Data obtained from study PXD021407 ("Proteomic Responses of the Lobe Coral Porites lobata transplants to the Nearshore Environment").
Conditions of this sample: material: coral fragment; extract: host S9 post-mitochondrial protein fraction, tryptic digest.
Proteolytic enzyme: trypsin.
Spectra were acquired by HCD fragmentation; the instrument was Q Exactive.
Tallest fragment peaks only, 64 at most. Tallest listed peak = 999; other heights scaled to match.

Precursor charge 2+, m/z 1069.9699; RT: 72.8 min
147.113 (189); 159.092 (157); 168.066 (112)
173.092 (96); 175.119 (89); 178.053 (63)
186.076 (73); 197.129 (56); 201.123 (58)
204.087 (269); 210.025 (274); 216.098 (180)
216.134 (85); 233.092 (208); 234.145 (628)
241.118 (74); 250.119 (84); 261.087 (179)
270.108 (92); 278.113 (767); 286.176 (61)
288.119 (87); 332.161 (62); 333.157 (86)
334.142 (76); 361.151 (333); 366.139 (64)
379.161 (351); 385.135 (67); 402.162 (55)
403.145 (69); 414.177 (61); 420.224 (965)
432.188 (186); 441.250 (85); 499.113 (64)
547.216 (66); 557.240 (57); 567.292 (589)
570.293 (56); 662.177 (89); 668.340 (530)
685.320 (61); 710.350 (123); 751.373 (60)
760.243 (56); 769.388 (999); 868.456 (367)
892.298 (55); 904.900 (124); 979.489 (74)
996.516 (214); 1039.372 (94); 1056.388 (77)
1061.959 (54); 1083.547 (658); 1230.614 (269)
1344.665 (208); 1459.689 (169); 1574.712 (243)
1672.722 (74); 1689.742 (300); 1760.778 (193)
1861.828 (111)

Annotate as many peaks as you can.
147.113 -> y1; 234.145 -> y2; 420.224 -> y3; 567.292 -> y4; 668.340 -> y5; 769.388 -> y6; 868.456 -> y7; 996.516 -> y8; 1083.547 -> y9; 1230.614 -> y10; 1344.665 -> y11; 1459.689 -> y12; 1574.712 -> y13; 1689.742 -> y14; 1760.778 -> y15; 1861.828 -> y16; 278.113 -> b2; 379.161 -> b3; 1056.388 -> b9; 216.134 -> y2-18; 751.373 -> y6-18; 979.489 -> y8-17; 1672.722 -> y14-17; 261.087 -> b2-17; 361.151 -> b3-18; 432.188 -> b4-18; 547.216 -> b5-18; 892.298 -> b8-17; 1039.372 -> b9-17; 250.119 -> a2; 173.092 -> internal TA; 201.123 -> internal VT; 216.098 -> internal NT; 270.108 -> internal TAD-18; 288.119 -> internal TAD; 402.162 -> internal NTAD; 403.145 -> internal TADD; 159.092 -> W immonium

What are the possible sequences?
YNTADDDNFSQVTTFWSK 99%